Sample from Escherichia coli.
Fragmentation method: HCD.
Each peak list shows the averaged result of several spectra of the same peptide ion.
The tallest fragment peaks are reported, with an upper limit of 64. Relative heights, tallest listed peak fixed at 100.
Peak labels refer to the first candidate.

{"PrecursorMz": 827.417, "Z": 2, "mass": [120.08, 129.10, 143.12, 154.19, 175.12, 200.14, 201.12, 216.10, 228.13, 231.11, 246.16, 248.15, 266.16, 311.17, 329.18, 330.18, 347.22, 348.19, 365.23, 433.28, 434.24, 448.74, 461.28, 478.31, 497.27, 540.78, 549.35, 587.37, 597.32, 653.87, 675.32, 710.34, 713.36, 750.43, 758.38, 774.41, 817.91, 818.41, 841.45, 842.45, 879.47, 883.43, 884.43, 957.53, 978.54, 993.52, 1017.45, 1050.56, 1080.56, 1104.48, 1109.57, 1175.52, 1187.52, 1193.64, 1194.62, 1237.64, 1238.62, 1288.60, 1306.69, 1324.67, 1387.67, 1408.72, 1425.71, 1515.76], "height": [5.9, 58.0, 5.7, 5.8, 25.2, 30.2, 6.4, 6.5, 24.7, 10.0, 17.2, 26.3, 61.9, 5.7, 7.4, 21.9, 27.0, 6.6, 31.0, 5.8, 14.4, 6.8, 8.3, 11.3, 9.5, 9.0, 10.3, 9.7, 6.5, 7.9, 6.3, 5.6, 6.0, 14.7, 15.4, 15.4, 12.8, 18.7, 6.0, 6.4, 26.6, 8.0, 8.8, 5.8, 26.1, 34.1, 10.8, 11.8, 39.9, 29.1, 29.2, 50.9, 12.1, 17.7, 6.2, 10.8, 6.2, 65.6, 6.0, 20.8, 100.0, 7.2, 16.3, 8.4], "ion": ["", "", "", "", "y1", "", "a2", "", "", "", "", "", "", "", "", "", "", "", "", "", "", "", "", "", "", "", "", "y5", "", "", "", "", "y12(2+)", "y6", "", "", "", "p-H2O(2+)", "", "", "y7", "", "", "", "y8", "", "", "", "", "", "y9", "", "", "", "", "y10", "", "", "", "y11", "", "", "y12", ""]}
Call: N[Deamidated]LTSQMVEYGQVKR
Posterior probability: 0.98
Molecular formula: C70H116N20O24S | Theoretical neutral mass: 1652.8192 Da | Cleavages seen: 9 of 13